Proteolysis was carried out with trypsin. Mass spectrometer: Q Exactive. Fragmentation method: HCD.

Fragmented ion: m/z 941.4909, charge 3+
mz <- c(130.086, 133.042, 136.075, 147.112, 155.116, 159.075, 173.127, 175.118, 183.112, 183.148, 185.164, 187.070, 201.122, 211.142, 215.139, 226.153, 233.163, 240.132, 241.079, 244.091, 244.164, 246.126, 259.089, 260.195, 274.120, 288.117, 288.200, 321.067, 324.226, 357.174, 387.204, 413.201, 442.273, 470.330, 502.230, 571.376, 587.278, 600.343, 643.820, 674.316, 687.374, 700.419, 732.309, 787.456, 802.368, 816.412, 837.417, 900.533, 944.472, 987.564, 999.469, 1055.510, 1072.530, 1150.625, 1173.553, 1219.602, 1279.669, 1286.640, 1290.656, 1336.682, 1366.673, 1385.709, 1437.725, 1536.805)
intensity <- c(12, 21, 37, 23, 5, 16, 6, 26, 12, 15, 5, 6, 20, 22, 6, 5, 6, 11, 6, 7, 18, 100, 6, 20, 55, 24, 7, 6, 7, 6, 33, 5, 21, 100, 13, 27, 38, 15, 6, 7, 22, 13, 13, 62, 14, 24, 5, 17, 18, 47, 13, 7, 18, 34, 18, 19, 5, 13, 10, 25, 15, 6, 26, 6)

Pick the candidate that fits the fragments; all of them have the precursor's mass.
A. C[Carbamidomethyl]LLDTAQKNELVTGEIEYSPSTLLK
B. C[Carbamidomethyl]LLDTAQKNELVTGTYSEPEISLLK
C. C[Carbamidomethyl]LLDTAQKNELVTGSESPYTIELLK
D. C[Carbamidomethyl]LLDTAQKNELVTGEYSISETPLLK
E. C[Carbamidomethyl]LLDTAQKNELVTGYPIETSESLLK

D = C[Carbamidomethyl]LLDTAQKNELVTGEYSISETPLLK.

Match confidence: confident, 99%
Peaks accounted for: y1-NH3 130.086; a1 133.042; imm(Y) 136.075; y1 147.112; int TG 159.075; int VT-CO 173.127; int VT-H2O 183.112; int PL-CO 183.148; int GE 187.070; int VT 201.122; int PL 211.142; int NE 244.091; a2 246.126; y2 260.195; b2 274.120; int DTA 288.117; int PLL 324.226; int NEL 357.174; b3 387.204; y4 470.330; b4 502.230; y5 571.376; b10^2 587.278; b11^2 643.820; b6 674.316; y6 700.419; y7 787.456; b7 802.368; y8 900.533; y9 987.564; y10 1150.625; b10 1173.553; y11 1279.669; b11 1286.640; y12 1336.682; b12 1385.709; y13 1437.725; y14 1536.805